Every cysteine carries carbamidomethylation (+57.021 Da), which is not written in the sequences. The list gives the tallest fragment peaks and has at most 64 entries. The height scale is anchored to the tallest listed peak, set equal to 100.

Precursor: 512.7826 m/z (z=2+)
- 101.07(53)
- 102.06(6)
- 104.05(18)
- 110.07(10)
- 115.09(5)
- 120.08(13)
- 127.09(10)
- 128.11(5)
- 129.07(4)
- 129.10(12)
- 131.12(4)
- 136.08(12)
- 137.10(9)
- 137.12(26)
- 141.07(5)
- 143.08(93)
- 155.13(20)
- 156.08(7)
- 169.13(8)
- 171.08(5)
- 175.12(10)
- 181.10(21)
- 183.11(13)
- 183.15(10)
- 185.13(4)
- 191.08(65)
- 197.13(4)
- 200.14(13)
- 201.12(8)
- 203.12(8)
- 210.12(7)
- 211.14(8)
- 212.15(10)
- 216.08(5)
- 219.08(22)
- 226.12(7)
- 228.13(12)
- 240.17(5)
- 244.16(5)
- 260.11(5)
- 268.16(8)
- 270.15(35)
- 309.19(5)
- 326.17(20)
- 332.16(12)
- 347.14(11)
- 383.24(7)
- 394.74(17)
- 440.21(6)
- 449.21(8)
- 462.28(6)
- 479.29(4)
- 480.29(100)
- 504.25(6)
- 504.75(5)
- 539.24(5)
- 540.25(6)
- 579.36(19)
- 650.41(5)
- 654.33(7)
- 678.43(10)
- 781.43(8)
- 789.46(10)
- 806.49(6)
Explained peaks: 155.13 y1 +K[Label:13C(6)15N(2)] | 270.15 y2 +D | 383.24 y3 +L | 480.29 y4 +P | 579.36 y5 +V | 678.43 y6 +V | 806.49 y7 +Q | 219.08 b2 +SM | 347.14 b3 +Q | 137.12 y1-H2O | 462.28 y4-H2O | 789.46 y7-NH3 | 394.74 y7-H2O^2+ | 191.08 a2 | 326.17 int. PLD | 101.07 imm Q | 104.05 imm M
Shortlist:
- SMQVVPLDK[Label:13C(6)15N(2)], probability 0.99
Molecular formula: C38[13C]6H77N9[15N]2O14S; Bond coverage: 7 of 8; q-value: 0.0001; Species: Homo sapiens; Measured neutral mass: 1023.551 Da; Order not fixed by the main ion series: S1-M2

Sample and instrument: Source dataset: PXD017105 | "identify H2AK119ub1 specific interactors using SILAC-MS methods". Source organism: Homo sapiens. Conditions of this sample: strain: HEK293T; material: nuclear extract pull-down; extract: mononucleosome pull-down, in-gel digest; bait: H2AK119ub1 mononucleosome and unmodified H2A mononucleosome mixed. The proteins were cleaved with trypsin. The peptide ions were fragmented by HCD; the mass spectrometer was Q Exactive.